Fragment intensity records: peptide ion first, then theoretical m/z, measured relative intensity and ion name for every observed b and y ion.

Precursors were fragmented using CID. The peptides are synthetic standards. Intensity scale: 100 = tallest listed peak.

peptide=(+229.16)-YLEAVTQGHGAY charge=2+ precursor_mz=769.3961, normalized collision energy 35
393.23	3	b1+
447.20	5	y4+
504.22	4	y5+
506.32	2	b2+
614.83	33	b9++
632.28	1	y6+
635.36	9	b3+
643.34	57	b10++
678.86	100	b11++
706.40	7	b4+
733.33	10	y7+
805.47	14	b5+
832.39	1	y8+
903.43	4	y9+
906.51	8	b6+
1032.47	1	y10+
1034.57	9	b7+
1091.59	18	b8+
1145.56	2	y11+
1228.65	1	b9+

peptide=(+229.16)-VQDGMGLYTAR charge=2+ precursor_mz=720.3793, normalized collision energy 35
329.24	12	b1+
347.20	2	y3+
457.30	7	b2+
510.27	4	y4+
556.26	1	y10++
572.32	93	b3+
623.35	3	y5+
629.35	5	b4+
680.37	9	y6+
760.39	7	b5+
811.41	4	y7+
817.41	13	b6+
868.43	100	y8+
930.49	20	b7+
983.46	12	y9+
1093.55	10	b8+
1111.52	22	y10+
1194.60	3	b9+
1265.64	5	b10+

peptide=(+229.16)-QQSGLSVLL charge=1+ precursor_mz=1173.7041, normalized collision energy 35
358.23	3	b1+
486.29	8	b2+
573.32	8	b3+
630.34	11	b4+
743.42	31	b5+
816.48	2	y8+
830.46	43	b6+
929.53	66	b7+
1042.61	100	b8+

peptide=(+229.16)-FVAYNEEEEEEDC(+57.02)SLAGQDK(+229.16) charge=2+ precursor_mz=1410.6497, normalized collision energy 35
476.31	34	b2+
491.30	24	y2+
547.34	21	b3+
619.36	4	y3+
676.38	53	y4+
710.41	30	b4+
747.42	36	y5+
824.45	13	b5+
860.50	14	y6+
869.89	5	y13++
947.54	16	y7+
953.49	38	b6+
998.93	4	y15++
1055.95	5	y16++
1082.54	47	b7+
1107.57	100	y8+
1211.58	36	b8+
1222.59	28	y9+
1340.62	39	b9+
1351.64	40	y10+
1469.66	44	b10+
1480.68	30	y11+
1598.71	29	b11+
1609.72	27	y12+
1713.73	77	b12+
1738.76	32	y13+
1867.81	12	y14+
1873.76	13	b13+
1960.80	14	b14+
1996.85	10	y15+

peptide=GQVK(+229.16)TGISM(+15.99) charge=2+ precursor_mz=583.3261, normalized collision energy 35
166.05	4	y1+
186.09	4	b2+
253.09	48	y2+
285.16	2	b3+
366.17	9	y3+
372.23	1	b5++
400.75	3	b6++
423.19	17	y4+
441.25	10	y6++
457.29	15	b7++
490.79	14	y7++
500.80	100	b8++
524.24	28	y5+
554.82	2	y8++
642.41	34	b4+
743.46	18	b5+
800.48	14	b6+
881.50	15	y6+
913.57	91	b7+
980.56	4	y7+
1000.60	26	b8+

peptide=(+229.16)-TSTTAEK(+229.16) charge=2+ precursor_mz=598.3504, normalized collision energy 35
331.22	22	b1+
376.28	51	y1+
418.25	15	b2+
505.32	19	y2+
519.30	23	b3+
576.36	100	y3+
620.35	15	b4+
677.40	28	y4+
691.38	18	b5+
778.45	22	y5+
820.42	42	b6+
865.48	51	y6+

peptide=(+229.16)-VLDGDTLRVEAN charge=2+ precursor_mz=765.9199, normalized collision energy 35
329.24	13	b1+
442.32	10	b2+
459.24	1	y8++
550.32	15	b8++
557.35	100	b3+
588.31	2	y5+
599.85	7	b9++
614.37	2	b4+
664.37	47	b10++
699.89	23	b11++
701.39	4	y6+
729.40	63	b5+
802.44	47	y7+
830.45	7	b6+
917.47	1	y8+
943.53	6	b7+
974.49	61	y9+
1089.52	11	y10+
1202.60	15	y11+

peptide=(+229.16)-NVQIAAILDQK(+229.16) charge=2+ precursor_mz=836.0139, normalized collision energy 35
344.21	19	b1+
376.28	11	y1+
443.28	21	b2+
504.33	100	y2+
571.34	50	b3+
619.36	21	y3+
684.42	38	b4+
732.45	34	y4+
755.46	36	b5+
826.50	28	b6+
845.53	15	y5+
916.57	27	y6+
939.58	35	b7+
987.60	50	y7+
1052.67	17	b8+
1100.69	23	y8+
1167.69	90	b9+
1228.75	24	y9+
1295.75	6	b10+
1327.81	12	y10+

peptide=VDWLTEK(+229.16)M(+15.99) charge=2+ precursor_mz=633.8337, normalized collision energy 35
377.20	3	y4++
401.18	31	b3+
433.75	3	y5++
514.27	27	b4+
523.31	52	y2+
526.79	56	y6++
551.31	66	b7++
584.30	7	y7++
615.31	25	b5+
652.35	38	y3+
744.36	20	b6+
753.40	100	y4+
866.49	23	y5+
1052.56	1	y6+
1101.61	25	b7+

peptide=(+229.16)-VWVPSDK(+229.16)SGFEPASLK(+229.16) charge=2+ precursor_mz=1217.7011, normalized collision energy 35
376.28	11	y1+
489.36	6	y2+
515.32	45	b2+
576.39	12	y3+
614.39	60	b3+
647.43	3	y4+
744.48	70	y5+
761.46	54	y10++
781.44	2	b10++
798.47	2	b5+
818.97	2	y11++
845.96	7	b11++
862.49	2	y12++
873.52	9	y6+
894.49	3	b12++
911.01	87	y13++
913.50	56	b6+
930.01	7	b13++
960.55	20	y14++
973.52	7	b14++
1020.59	9	y7+
1030.07	7	b15++
1053.59	51	y15++
1077.61	29	y8+
1164.65	18	y9+
1270.76	9	b7+
1357.79	6	b8+
1414.81	4	b9+
1521.90	74	y10+
1561.88	9	b10+
1636.93	4	y11+
1690.92	37	b11+
1723.96	4	y12+
1821.02	100	y13+
1859.01	7	b13+
1920.08	10	y14+
1946.04	3	b14+

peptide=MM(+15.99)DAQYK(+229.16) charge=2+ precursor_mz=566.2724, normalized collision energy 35
279.08	14	b2+
376.28	65	y1+
394.11	19	b3+
465.15	31	b4+
500.75	13	y6++
539.34	100	y2+
593.21	33	b5+
667.40	68	y3+
738.43	25	y4+
756.27	26	b6+
853.46	73	y5+
1000.50	1	y6+

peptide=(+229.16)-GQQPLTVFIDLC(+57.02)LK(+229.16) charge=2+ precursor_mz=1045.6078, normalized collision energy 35
376.28	16	y1+
415.25	10	b2+
489.36	10	y2+
543.31	34	b3+
640.36	3	b4+
649.39	14	y3+
725.93	7	y10++
753.45	15	b5+
762.47	100	y4+
854.49	20	b6+
877.50	23	y5+
953.56	25	b7+
990.59	14	y6+
1100.63	17	b8+
1137.65	37	y7+
1213.71	14	b9+
1236.72	15	y8+
1328.74	61	b10+
1337.77	15	y9+
1441.83	7	b11+
1450.85	3	y10+
1547.91	38	y11+
1601.86	5	b12+
1675.97	3	y12+
1714.94	5	b13+

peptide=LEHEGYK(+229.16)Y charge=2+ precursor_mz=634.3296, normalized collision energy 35
365.16	1	b6++
380.19	9	b3+
444.74	2	y5++
509.24	14	b4+
513.27	100	y6++
539.34	15	y2+
543.79	41	b7++
566.26	5	b5+
577.79	7	y7++
702.40	8	y3+
729.32	8	b6+
759.42	35	y4+
888.47	20	y5+
1025.53	2	y6+

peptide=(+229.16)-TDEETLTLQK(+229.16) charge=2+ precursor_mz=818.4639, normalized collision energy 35
331.22	13	b1+
376.28	56	y1+
446.24	100	b2+
504.33	53	y2+
531.32	2	y7++
575.29	39	b3+
617.42	47	y3+
704.33	49	b4+
718.47	67	y4+
805.38	24	b5+
831.55	26	y5+
918.46	37	b6+
932.60	50	y6+
1019.51	31	b7+
1061.64	39	y7+
1132.59	22	b8+
1190.68	75	y8+
1260.65	41	b9+
1305.71	23	y9+